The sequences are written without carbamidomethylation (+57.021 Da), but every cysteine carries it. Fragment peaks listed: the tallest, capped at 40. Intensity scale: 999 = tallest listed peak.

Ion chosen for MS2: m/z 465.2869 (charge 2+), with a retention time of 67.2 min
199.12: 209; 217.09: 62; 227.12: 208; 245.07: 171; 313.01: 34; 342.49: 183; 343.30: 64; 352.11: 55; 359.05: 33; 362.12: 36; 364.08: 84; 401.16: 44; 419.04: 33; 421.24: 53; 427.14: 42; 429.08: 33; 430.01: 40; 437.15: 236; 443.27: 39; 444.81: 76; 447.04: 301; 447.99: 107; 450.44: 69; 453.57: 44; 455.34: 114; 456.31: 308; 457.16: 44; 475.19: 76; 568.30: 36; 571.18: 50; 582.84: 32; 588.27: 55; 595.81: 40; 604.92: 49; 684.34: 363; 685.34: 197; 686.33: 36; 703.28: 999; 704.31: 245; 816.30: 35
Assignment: LIDLLQSK, probability 0.98
Modified residues: none | Molecular formula: C42H76N10O13 | Cleavages seen: 4 of 7 | From protein: Uncharacterized protein YahJ (yahJ, P77554) | Residues: 169-176 | Precursor neutral mass: 928.559 Da | Order taken from the database: Q6-K8
Annotation: y6 (703.28); parent-H2O 2+ (456.31); y6 M+1 (704.31); b4-H2O (437.15); a2 (199.12); b2 (227.12); b4 (455.34); y4 (475.19); y2-NH3 (217.09); y5 (588.27); y6 2+ (352.11); b5 (568.30); y3 (362.12)

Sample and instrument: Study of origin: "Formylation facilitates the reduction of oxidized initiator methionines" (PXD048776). Organism of origin: Escherichia coli. The sample: method: C18 nanoLC, Orbitrap Fusion Lumos, positive mode, DDA CID. Digest: trypsin. The technique used to fragment the peptides was CID. Fragment tolerance: 0.5 m/z.